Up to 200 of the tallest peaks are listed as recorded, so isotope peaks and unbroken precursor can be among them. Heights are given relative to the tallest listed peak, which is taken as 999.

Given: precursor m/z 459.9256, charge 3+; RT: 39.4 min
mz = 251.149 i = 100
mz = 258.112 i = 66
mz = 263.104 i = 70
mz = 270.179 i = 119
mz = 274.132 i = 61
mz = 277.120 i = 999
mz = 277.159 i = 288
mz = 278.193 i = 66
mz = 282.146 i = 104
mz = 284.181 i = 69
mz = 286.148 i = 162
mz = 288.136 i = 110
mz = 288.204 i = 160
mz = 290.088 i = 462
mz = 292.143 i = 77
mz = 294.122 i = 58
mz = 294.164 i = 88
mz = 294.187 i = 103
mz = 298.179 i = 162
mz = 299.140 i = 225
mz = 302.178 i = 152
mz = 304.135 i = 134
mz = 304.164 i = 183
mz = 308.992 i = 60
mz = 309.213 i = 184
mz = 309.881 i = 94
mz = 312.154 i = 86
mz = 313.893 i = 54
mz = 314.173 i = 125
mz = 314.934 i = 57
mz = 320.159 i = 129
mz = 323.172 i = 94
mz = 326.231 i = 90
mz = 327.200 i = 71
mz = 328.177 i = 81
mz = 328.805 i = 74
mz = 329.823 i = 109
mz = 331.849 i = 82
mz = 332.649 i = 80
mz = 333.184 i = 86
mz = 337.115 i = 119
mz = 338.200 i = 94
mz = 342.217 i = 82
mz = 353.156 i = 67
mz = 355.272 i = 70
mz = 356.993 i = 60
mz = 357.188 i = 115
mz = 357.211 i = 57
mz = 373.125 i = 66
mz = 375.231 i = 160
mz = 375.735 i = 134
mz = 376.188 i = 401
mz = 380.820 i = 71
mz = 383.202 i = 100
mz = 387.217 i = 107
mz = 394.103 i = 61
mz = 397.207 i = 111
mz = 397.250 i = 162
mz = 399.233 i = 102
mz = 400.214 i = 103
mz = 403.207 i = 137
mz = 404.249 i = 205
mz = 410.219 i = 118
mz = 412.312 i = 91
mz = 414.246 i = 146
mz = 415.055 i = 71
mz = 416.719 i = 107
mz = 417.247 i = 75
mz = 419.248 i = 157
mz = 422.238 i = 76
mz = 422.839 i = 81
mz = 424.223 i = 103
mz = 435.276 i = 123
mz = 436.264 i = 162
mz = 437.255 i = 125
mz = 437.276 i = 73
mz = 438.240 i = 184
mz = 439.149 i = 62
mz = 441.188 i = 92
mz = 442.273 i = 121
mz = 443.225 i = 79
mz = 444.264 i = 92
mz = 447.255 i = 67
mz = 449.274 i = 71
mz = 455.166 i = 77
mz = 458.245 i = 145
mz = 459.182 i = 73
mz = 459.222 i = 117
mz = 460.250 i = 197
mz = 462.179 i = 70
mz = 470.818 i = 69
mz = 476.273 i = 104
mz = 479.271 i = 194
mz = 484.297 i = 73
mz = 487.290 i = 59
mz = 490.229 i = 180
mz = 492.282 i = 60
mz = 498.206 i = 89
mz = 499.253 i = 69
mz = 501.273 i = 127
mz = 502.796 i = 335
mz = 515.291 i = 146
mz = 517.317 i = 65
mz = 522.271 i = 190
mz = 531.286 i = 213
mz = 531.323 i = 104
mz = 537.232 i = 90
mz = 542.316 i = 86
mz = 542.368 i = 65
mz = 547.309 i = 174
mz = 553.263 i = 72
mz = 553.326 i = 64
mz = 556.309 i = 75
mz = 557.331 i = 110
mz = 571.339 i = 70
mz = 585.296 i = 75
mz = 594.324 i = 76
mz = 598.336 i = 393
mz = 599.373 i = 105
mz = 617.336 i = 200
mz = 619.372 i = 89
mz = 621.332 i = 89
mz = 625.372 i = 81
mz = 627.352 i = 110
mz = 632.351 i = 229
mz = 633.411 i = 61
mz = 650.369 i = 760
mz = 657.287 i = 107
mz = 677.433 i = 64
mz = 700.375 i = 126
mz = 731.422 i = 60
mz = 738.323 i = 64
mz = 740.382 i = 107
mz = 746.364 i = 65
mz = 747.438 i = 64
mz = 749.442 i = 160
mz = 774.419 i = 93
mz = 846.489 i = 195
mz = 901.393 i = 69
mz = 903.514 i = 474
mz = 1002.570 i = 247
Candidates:
  VFEVGPVFRAEK 90%
PTMs: none; Mass error: +7.1 ppm; Matched intensity: 14%; Bond coverage: 5 of 11; Protein's organism: Hordeum vulgare; Order not fixed by the main ion series: V1-E3, F8-K12
Ions assigned:
ion	m/z
y5	650.369
y8	903.514
b3	376.188
y9	1002.570
y5-H2O	632.351
y7	846.489
y6	749.442
y6-H2O	731.422

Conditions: Sample origin: Hordeum vulgare. Experimental condition: strain: Morex. Protease used: trypsin. Source instrument: maXis.